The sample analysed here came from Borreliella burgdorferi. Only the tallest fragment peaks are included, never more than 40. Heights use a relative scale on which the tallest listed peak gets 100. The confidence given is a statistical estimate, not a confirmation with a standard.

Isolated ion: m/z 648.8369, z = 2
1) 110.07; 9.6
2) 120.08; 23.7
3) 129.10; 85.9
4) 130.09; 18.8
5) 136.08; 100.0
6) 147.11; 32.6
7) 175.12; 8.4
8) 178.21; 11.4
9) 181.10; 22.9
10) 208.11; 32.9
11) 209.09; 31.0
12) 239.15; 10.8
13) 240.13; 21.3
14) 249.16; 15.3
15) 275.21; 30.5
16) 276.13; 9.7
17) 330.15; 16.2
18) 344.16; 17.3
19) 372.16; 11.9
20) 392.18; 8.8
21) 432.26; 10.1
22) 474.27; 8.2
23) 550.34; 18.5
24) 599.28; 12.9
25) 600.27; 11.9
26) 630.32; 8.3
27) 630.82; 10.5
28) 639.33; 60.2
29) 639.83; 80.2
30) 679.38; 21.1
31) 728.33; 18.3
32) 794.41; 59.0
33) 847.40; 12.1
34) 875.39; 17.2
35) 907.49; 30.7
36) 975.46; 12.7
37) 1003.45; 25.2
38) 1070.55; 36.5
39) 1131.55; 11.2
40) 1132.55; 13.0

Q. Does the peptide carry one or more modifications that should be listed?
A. Yes. Reportable: acetylation on the N-terminus, oxidation on M2, deamidation on N6 and oxidation on M7.

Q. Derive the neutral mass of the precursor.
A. From (m/z − 1.00728) × 2 we get 1295.659 Da.

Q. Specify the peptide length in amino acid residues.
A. Length: 10 residues.

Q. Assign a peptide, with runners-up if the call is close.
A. {"(ac)-LM(ox)SIEN(deam)M(ox)KKK": "fairly high, 90%"}

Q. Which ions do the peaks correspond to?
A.
129.10	y1-H2O
639.83	p-H2O++
794.41	y6
147.11	y1
907.49	y7
275.21	y2
130.09	y1-NH3
550.34	y4
1132.55	b9-H2O
372.16	b3-H2O

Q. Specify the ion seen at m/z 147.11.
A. For m/z 147.11, the assignment is y1: the last residue (K), charge 1+.

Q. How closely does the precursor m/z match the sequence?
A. The calculated m/z is 648.8305, so the error is +9.8 ppm.

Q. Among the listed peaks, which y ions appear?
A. y1, y2, y4, y6 and y7.